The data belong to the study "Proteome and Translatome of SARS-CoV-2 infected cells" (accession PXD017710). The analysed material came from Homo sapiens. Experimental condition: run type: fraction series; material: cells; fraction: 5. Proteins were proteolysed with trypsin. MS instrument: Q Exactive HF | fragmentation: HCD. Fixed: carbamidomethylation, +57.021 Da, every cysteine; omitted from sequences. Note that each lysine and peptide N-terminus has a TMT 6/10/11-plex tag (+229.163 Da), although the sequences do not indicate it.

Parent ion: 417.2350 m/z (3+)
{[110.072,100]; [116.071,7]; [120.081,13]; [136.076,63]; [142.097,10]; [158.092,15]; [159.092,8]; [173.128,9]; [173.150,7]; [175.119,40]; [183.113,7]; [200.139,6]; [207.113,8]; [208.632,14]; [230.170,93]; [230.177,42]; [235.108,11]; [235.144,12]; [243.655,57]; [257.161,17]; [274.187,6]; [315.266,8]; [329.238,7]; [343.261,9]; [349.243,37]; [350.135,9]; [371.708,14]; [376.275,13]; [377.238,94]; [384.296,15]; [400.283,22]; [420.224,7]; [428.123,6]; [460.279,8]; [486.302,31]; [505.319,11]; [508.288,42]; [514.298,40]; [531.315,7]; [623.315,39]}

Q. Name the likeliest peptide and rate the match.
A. FHIDAYVR (99%)

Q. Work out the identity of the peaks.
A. {"Imm-H": 110.072, "b1+": 377.238, "tag ion": 230.170, "Imm-Y": 136.076, "y4+": 508.288, "y1+": 175.119, "b2+": 514.298, "y5+": 623.315, "a1+": 349.243, "a2+": 486.302, "y2-NH3+": 257.161, "y1-NH3+": 158.092, "b4++": 371.708, "Imm-F": 120.081, "internal-AY": 235.108, "internal-DAY": 350.135, "internal-AY-CO": 207.113, "y3-NH3+": 420.224, "y2+": 274.187}

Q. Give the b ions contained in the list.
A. b1, b2 and b4.

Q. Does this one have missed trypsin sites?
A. Missed cleavages: none.

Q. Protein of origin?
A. Telomere length regulation protein TEL2 homolog (TELO2, Q9Y4R8), residues 760 to 767.